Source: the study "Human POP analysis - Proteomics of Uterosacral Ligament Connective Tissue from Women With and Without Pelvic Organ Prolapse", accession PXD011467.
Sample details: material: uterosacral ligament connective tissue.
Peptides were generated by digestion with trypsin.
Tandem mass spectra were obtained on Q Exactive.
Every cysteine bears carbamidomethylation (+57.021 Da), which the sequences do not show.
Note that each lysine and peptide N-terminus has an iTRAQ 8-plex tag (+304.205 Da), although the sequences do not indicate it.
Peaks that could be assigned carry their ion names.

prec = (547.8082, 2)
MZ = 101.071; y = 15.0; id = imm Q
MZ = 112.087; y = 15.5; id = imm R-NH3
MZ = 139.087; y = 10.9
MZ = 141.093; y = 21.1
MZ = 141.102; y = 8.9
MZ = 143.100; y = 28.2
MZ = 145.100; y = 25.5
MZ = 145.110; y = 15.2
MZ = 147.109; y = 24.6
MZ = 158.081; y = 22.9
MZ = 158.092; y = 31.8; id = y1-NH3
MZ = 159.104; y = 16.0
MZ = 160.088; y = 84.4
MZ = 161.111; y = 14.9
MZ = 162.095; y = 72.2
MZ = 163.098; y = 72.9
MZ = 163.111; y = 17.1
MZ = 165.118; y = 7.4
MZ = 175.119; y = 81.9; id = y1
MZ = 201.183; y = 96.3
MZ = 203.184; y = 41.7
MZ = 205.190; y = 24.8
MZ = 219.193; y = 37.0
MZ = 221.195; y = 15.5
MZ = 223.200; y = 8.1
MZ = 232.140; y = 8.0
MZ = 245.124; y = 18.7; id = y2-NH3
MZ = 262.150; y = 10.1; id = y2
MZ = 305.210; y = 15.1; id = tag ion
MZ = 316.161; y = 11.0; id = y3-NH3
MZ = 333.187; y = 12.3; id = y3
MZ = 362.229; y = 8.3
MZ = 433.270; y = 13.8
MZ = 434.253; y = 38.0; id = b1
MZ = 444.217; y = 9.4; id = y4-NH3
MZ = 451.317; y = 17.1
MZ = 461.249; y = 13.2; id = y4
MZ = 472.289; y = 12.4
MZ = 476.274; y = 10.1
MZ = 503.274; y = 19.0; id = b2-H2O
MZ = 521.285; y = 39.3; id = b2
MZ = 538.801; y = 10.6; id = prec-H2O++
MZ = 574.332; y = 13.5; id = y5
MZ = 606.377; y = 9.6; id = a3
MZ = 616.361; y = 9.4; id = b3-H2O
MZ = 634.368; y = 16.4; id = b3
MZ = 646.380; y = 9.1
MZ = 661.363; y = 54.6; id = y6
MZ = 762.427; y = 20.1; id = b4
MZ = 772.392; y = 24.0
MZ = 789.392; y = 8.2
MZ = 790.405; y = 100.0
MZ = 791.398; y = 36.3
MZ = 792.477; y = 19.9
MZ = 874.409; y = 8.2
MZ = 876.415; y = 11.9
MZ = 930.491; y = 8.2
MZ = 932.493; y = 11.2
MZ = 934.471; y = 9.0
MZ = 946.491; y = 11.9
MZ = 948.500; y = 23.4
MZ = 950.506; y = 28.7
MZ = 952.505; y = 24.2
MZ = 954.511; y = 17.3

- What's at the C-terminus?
  It is arginine (R).

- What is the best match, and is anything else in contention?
  * ESIQASR (very high)